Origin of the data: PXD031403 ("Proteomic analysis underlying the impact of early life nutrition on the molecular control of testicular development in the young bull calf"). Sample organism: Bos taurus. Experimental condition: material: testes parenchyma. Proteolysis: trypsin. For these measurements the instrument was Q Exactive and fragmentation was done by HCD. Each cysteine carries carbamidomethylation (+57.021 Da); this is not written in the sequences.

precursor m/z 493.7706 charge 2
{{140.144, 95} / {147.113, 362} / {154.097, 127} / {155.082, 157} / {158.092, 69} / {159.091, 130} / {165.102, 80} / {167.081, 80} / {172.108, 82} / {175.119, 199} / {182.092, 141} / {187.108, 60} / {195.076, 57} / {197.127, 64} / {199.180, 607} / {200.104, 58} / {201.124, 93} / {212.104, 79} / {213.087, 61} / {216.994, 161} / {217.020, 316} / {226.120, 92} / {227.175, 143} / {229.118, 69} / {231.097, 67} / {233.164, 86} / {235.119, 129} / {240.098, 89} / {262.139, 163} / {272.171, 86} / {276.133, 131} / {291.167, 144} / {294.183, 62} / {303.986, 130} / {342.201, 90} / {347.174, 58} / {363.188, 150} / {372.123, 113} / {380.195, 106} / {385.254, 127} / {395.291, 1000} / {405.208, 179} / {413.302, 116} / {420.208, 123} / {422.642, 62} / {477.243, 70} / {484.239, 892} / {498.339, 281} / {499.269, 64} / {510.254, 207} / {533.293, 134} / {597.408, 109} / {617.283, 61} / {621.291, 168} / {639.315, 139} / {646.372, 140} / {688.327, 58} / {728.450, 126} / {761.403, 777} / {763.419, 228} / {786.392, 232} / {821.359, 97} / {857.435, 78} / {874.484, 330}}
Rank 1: EEMVLLPR, high, 90%
PTMs: none
Chemical formula: C43H75N11O13S
Calculated mass: 985.5267 Da
Precursor error: -0.0 ppm
Protein match: Vacuolar protein sorting 13 homolog C (VPS13C, E1BPX1)
Location: 2997-3004
Protein's organism: Bos taurus
Observed mass: 985.527 Da
Marked peaks:
ion	m/z
y1-NH3	158.092
y1	175.119
a2	231.097
y2	272.171
b3-H2O	372.123
y3	385.254
y4	498.339
y5	597.408
y6	728.450